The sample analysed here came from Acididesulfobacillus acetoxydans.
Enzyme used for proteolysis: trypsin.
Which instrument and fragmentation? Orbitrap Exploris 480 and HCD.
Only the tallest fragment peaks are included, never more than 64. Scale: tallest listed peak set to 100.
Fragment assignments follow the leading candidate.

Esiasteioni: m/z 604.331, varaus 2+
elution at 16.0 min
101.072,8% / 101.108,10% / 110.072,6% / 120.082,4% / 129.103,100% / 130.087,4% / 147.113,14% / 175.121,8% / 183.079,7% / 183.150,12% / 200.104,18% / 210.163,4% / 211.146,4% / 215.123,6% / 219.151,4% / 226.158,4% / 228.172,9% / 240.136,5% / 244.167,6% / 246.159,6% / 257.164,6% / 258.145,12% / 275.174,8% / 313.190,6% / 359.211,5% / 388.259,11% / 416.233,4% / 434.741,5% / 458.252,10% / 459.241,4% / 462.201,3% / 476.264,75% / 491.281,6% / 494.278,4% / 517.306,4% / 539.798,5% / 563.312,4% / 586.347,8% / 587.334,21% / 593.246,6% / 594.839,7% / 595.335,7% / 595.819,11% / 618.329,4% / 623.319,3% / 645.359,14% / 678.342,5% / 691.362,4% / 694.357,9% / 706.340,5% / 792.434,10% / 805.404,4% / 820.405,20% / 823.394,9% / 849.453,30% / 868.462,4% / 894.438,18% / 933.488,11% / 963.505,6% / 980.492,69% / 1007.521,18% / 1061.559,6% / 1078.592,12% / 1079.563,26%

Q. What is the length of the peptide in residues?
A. Its length is 11 residues.

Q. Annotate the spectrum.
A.
147.113,y1
275.174,y2
388.259,y3
517.306,y4
645.359,y6
792.434,y7
849.453,y8
980.492,y9
1079.563,y10
228.172,b2
359.211,b3
416.233,b4
563.312,b5
691.362,b7
820.405,b8
933.488,b9
1061.559,b10
129.103,y1-H2O
130.087,y1-NH3
257.164,y2-H2O
258.145,y2-NH3
210.163,b2-H2O
211.146,b2-NH3
458.252,b9-H2O^2
101.108,a1
595.335,precursor-H2O^2
595.819,precursor-NH3^2
101.072,Q immonium
120.082,F immonium

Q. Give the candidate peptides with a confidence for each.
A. KVMGFGAEIQK
Confidence: 99%
Further peaks fit a co-eluting peptide: AQLAEAEGVYR (2+, m/z 603.81): y1 175.121, b2 200.104, b3 313.190, y4 494.278, y5 623.319, y6 694.357, y7 823.394, y8 894.438, y9 1007.521